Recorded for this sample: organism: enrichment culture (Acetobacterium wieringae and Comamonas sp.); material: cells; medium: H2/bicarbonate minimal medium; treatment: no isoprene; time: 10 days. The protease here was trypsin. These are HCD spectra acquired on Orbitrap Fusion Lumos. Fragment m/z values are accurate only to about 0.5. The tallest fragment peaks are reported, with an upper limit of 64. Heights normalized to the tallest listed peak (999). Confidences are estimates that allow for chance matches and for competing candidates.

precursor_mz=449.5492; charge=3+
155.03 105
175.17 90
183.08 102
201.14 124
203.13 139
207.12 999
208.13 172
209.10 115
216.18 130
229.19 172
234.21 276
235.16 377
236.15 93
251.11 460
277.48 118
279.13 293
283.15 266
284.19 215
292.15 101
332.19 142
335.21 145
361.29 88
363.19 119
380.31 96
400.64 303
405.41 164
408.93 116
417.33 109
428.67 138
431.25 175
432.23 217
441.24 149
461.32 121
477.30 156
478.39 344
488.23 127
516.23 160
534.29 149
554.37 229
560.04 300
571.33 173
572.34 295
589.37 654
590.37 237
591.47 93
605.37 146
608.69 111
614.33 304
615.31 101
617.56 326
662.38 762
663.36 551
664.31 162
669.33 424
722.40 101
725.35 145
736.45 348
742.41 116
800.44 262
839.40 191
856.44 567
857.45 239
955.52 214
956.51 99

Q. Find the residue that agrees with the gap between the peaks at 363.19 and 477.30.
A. The step is 114.11; asparagine (N) has residue mass 114.04 and matches it.

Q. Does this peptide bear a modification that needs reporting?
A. No, nothing to report.

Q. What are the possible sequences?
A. IDYVNQHNESK
Chance of being right: 99%

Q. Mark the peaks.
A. y7 (856.44); y8(2+) (478.39); y10(2+) (617.56); y5 (614.33); y9(2+) (560.04); y2 (234.21); y7 13C (857.45); y8 (955.52); b2 (229.19); y4 (477.30); b5 (605.37); y7(2+) (428.67); y2-H2O (216.18); a2 (201.14); y3 (363.19); y6 (742.41); y5 13C (615.31); y8 13C (956.51)

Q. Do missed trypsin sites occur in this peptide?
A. No.